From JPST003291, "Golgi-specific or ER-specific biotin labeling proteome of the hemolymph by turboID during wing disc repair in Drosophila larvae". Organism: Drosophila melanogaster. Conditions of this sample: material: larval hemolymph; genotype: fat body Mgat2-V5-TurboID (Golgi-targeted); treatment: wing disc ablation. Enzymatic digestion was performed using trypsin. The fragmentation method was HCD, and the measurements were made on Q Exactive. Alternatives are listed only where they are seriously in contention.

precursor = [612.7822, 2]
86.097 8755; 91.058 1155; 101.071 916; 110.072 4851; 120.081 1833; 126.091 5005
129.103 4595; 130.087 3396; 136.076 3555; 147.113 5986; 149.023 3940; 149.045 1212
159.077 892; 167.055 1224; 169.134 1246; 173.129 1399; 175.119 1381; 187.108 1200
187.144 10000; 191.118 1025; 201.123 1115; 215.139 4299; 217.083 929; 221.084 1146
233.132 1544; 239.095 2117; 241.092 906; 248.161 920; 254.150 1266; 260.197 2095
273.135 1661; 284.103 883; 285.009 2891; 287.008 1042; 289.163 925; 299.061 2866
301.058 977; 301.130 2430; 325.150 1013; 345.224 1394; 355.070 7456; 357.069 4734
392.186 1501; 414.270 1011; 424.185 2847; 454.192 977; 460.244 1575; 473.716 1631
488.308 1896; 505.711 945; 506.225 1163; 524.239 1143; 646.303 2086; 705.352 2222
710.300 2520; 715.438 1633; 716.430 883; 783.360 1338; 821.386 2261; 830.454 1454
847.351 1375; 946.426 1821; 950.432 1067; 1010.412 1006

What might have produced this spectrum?
TIYHADTM(+15.99)EK
How sure: very strong
Also possible: none close

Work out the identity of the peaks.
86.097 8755 imm. L/I; 91.058 1155 ?; 101.071 916 ?; 110.072 4851 imm. H; 120.081 1833 ?; 126.091 5005 ?
129.103 4595 y1-18; 130.087 3396 y1-17; 136.076 3555 imm. Y; 147.113 5986 y1; 149.023 3940 ?; 149.045 1212 ?
159.077 892 ?; 167.055 1224 ?; 169.134 1246 ?; 173.129 1399 ?; 175.119 1381 ?; 187.108 1200 ?
187.144 10000 a2; 191.118 1025 ?; 201.123 1115 ?; 215.139 4299 b2; 217.083 929 ?; 221.084 1146 ?
233.132 1544 ?; 239.095 2117 ?; 241.092 906 ?; 248.161 920 ?; 254.150 1266 ?; 260.197 2095 ?
273.135 1661 ?; 284.103 883 ?; 285.009 2891 ?; 287.008 1042 ?; 289.163 925 ?; 299.061 2866 ?
301.058 977 ?; 301.130 2430 ?; 325.150 1013 ?; 345.224 1394 ?; 355.070 7456 ?; 357.069 4734 ?
392.186 1501 y7-64^2+; 414.270 1011 ?; 424.185 2847 y7^2+; 454.192 977 ?; 460.244 1575 ?; 473.716 1631 y8-64^2+
488.308 1896 ?; 505.711 945 y8^2+; 506.225 1163 y4-18; 524.239 1143 y4; 646.303 2086 y6-64; 705.352 2222 ?
710.300 2520 y6; 715.438 1633 ?; 716.430 883 ?; 783.360 1338 y7-64; 821.386 2261 ?; 830.454 1454 ?
847.351 1375 y7; 946.426 1821 y8-64; 950.432 1067 ?; 1010.412 1006 y8

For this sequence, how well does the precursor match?
The theoretical m/z is 612.7819, which gives an error of +0.5 ppm.

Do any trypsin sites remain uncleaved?
None present.

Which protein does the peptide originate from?
Larval serum protein 1 alpha chain (Lsp1alpha, P11995), residues 779 to 788.

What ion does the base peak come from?
m/z: 187.144 | Ion: a2 | Description: the first 2 residues (TI), charge 1+, minus CO